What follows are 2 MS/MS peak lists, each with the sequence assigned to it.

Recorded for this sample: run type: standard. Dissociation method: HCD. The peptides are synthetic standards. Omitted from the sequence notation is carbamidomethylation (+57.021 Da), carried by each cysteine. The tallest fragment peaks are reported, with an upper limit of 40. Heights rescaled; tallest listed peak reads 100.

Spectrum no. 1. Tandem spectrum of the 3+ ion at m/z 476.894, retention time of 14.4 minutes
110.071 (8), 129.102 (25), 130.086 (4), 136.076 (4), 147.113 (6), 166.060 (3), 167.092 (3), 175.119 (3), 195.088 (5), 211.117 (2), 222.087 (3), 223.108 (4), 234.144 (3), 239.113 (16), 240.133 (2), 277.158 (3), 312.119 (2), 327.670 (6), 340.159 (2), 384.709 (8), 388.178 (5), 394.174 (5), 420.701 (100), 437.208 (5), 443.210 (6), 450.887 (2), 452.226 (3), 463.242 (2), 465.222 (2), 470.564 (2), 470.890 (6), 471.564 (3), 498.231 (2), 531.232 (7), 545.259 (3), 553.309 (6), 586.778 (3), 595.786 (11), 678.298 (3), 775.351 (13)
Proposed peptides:
1) THTGEKPFHCSK (0.99)
Peak annotations: 110.07 [immonium H], 129.10 [y(1)-H2O], 130.09 [y(1)-NH3], 147.11 [y(1)], 211.12 [a(2)], 234.14 [y(2)], 239.11 [b(2)], 340.16 [b(3)], 388.18 [y(6)++], 394.17 [y(3)], 443.21 [y(11)+++], 452.23 [y(7)++], 470.89 [p-H2O+++], 531.23 [y(4)], 545.26 [y(9)++], 586.78 [y(10)-H2O++], 595.79 [y(10)++], 678.30 [y(5)], 775.35 [y(6)]

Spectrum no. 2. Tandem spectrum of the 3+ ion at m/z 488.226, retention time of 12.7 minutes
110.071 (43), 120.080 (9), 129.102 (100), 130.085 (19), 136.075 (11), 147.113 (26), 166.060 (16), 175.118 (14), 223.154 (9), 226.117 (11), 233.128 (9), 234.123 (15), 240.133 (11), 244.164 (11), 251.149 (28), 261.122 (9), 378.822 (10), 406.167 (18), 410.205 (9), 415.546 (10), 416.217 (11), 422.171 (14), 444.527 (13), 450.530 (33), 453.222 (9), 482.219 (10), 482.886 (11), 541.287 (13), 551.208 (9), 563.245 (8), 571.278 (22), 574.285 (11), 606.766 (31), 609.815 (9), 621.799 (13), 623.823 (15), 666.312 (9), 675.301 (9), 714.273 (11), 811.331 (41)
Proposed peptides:
1) IHSGEKPYECDK (0.99)
Peak annotations: 110.07 [immonium H], 129.10 [y(1)-H2O], 130.09 [y(1)-NH3], 136.08 [immonium Y], 147.11 [y(1)], 223.15 [a(2)], 233.13 [internal PY-CO], 251.15 [b(2)], 261.12 [internal PY], 406.17 [y(6)++], 422.17 [y(3)], 450.53 [y(11)+++], 482.22 [p-H2O+++], 551.21 [y(4)], 563.25 [y(9)++], 606.77 [y(10)++], 675.30 [y(11)++], 714.27 [y(5)], 811.33 [y(6)]